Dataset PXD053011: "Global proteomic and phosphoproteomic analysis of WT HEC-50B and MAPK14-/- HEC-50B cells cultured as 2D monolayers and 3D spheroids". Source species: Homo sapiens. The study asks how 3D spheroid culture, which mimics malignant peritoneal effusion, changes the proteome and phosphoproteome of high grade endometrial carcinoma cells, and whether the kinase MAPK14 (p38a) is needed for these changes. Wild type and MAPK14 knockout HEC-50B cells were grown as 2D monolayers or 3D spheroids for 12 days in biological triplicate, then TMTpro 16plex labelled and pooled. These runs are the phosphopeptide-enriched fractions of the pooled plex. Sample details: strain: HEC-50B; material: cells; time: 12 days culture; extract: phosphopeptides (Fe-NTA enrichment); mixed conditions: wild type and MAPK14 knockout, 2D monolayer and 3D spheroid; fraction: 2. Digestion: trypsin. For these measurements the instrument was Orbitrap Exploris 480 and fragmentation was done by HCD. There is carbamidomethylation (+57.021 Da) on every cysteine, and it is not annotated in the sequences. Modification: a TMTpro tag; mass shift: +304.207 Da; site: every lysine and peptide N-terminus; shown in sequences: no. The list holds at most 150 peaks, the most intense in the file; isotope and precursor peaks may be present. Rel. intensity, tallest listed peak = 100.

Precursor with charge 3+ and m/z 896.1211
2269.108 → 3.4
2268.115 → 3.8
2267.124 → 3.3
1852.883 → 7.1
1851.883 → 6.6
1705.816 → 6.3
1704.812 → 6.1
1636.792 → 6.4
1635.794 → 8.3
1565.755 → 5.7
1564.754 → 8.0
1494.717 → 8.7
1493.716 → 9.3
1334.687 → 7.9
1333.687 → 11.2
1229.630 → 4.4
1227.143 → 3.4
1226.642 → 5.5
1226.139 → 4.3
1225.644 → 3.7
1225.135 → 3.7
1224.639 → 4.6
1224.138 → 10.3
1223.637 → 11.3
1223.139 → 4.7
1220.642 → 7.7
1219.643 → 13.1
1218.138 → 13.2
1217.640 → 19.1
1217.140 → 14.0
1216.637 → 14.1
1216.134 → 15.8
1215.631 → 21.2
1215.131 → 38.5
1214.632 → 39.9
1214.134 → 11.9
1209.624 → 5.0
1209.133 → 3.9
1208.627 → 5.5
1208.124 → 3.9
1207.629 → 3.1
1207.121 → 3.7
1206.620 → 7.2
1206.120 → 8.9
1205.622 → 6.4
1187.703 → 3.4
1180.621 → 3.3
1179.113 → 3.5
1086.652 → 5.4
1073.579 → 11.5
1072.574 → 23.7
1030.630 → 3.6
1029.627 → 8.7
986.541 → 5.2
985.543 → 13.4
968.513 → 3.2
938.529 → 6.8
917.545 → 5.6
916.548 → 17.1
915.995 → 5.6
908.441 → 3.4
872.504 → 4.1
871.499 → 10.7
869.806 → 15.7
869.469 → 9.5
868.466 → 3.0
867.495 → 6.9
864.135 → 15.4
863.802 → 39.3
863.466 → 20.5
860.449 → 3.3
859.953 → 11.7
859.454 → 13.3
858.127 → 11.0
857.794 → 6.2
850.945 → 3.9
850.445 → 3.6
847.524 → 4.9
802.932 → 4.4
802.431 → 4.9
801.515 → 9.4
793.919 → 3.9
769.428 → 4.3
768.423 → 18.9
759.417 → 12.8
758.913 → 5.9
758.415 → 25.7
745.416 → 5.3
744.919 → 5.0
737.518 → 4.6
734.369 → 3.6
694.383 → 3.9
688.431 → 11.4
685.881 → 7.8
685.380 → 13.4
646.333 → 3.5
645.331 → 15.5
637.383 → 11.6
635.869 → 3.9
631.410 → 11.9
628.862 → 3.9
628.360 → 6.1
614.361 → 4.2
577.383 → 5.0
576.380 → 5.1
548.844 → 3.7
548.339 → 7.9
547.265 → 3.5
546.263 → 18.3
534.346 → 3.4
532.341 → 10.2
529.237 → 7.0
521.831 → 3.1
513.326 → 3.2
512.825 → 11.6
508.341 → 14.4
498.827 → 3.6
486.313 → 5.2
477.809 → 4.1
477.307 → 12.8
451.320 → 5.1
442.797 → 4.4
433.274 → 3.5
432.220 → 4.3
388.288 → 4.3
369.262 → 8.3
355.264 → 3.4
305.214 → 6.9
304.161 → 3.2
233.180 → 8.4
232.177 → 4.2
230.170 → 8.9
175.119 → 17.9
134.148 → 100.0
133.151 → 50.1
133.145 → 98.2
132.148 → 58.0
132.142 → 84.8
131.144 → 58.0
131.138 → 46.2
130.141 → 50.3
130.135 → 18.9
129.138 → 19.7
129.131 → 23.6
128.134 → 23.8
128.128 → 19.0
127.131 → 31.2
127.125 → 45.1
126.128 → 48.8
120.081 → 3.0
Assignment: KFS(+79.97)AACNFSNILVNQER
Estimated confidence: 0.90
Modifications: phosphorylation on S3; Chemical formula: C102[13C]14H187N28[15N]4O36PS; Calculated monoisotopic mass: 2685.3595 Da; Precursor mass error: -6.7 ppm; Share of listed intensity explained: 68%; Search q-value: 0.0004; Protein: Endonuclease/exonuclease/phosphatase family domain-containing protein 1 (EEPD1, Q7L9B9); Location: 23-39; Protein's organism: Homo sapiens; Observed mass: 2685.341 Da; Order not fixed by the main ion series: none
Fragment annotation:
F immonium: 120.081
tag reporter: 126.128
tag reporter: 127.125
tag reporter: 127.131
tag reporter: 128.128
tag reporter: 128.134
tag reporter: 129.131
tag reporter: 129.138
tag reporter: 130.135
tag reporter: 130.141
tag reporter: 131.138
tag reporter: 131.144
tag reporter: 132.142
tag reporter: 132.148
tag reporter: 133.145
tag reporter: 133.151
tag reporter: 134.148
y1: 175.119
y2: 304.161
intact tag: 305.214
b1²⁺: 369.262
y3: 432.220
b2²⁺: 442.797
b3-H3PO4²⁺: 477.307
b3-H3PO4²⁺+i: 477.809
b4-H3PO4²⁺: 512.825
b4-H3PO4²⁺+i: 513.326
y4-NH3: 529.237
y4: 546.263
y4+i: 547.265
b5-H3PO4²⁺: 548.339
b5-H3PO4²⁺+i: 548.844
b6-H3PO4²⁺: 628.360
b6-H3PO4²⁺+i: 628.862
y5: 645.331
y5+i: 646.333
b7-H3PO4²⁺: 685.380
b7-H3PO4²⁺+i: 685.881
b7²⁺: 734.369
b1: 737.518
y6: 758.415
y6+i: 759.417
b9-H3PO4²⁺: 802.431
b9-H3PO4²⁺+i: 802.932
b10-H3PO4²⁺: 859.454
b10-H3PO4²⁺+i: 859.953
b10-H3PO4²⁺+2i: 860.449
p-H3PO4³⁺: 863.466
p-H3PO4³⁺+i: 863.802
p-H3PO4³⁺+2i: 864.135
y7: 871.499
y7+i: 872.504
b10²⁺: 908.441
b11-H3PO4²⁺: 915.995
y8-NH3: 968.513
y8: 985.543
y8+i: 986.541
y9: 1072.574
y9+i: 1073.579
y10: 1219.643
y10+i: 1220.642
y11: 1333.687
y11+i: 1334.687
y12: 1493.716
y12+i: 1494.717
y13: 1564.754
y13+i: 1565.755
y14: 1635.794
y14+i: 1636.792
y15-H3PO4: 1704.812
y15-H3PO4+i: 1705.816
y16-H3PO4: 1851.883
y16-H3PO4+i: 1852.883